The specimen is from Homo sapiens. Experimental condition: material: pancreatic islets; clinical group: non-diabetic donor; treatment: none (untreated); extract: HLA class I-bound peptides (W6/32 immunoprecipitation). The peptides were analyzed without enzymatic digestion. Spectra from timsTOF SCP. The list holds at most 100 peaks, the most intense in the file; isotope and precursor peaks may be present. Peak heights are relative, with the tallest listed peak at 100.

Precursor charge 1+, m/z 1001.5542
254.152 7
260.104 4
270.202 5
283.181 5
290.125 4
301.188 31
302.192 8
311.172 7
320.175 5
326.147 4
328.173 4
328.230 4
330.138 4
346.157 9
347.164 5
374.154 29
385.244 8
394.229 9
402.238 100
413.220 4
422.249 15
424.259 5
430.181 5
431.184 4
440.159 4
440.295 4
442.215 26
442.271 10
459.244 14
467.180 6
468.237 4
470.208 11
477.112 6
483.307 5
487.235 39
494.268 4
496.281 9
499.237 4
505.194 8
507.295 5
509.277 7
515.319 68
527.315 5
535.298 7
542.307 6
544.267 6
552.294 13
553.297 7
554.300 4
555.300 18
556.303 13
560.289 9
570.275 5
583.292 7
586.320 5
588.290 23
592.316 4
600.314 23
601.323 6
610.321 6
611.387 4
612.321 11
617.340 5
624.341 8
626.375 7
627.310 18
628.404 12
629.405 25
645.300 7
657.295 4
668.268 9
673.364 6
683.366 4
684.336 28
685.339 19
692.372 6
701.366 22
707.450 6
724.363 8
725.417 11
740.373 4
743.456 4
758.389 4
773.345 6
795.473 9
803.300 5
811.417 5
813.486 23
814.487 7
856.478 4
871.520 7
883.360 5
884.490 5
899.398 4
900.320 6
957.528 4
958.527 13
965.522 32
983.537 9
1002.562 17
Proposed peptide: GMANLLTGPK [very strong]
Modified residues: none
Matched intensity: 49%
Species: Homo sapiens
Precursor neutral mass: 1000.547 Da
Annotation: 301.19: y3, 402.24: y4, 515.32: y5, 628.40: y6, 813.49: y8, 260.10: b3, 374.15: b4, 487.24: b5, 600.31: b6, 701.37: b7, 758.39: b8, 283.18: y3-H2O, 725.42: y7-NH3, 795.47: y8-H2O, 470.21: b5-NH3, 583.29: b6-NH3, 684.34: b7-NH3, 740.37: b8-H2O, 346.16: a4, 459.24: a5, 673.36: a7, 983.54: precursor-H2O, 328.23: int LLT, 385.24: int LLTG, 442.27: int NLLT, 302.19: y3 isotope, 601.32: b6 isotope, 685.34: b7-NH3 isotope, 814.49: y8 isotope